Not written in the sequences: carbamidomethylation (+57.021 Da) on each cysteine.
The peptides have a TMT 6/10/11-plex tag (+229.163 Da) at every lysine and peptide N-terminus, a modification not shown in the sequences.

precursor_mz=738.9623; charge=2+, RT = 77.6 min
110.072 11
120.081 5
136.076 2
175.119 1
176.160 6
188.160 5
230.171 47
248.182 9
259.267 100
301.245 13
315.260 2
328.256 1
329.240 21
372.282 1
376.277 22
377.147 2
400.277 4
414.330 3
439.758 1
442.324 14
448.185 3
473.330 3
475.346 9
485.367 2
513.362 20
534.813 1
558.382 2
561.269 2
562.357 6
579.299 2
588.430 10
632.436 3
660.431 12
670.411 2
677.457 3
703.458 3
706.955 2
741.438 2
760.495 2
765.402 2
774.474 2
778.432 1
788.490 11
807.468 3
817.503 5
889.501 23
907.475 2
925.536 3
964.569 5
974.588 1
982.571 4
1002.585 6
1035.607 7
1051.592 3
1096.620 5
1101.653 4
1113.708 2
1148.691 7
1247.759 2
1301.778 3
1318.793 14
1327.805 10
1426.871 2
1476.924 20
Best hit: VIAFNDIVK [0.99]
Calculated monoisotopic mass: 1475.9117 Da; Precursor mass error: -1.1 ppm; Intensity explained: 53%; Bonds covered: 8 of 8; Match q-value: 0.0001; From protein: Glutamate--tRNA ligase (gltX, P22250); Neutral mass: 1475.910 Da
Annotated peaks: 230.17 = tag ion; 889.50 = b6; 376.28 = y1; 329.24 = b1; 1476.92 = p; 513.36 = b3; 442.32 = b2; 301.25 = a1; 660.43 = b4; 588.43 = y3; 475.35 = y2; 1035.61 = y7; 1148.69 = y8; 1002.59 = b7; 964.57 = y6; 817.50 = y5; 120.08 = imm. F; 1101.65 = b8; 703.46 = y4; 632.44 = a4; 414.33 = a2; 448.19 = internal AFND; 774.47 = b5; 485.37 = a3; 377.15 = internal FND; 974.59 = a7

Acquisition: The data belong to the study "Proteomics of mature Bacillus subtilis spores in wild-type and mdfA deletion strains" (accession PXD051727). Origin (species): Bacillus subtilis PY79. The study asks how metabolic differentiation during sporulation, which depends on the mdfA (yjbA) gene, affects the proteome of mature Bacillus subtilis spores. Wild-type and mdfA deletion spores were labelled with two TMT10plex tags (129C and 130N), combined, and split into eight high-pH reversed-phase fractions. Experimental condition: strain: PY79; material: mature spores; extract: high pH reversed-phase peptide fraction; fraction: 6. Proteolysis was carried out with trypsin. Data were collected on Orbitrap Fusion.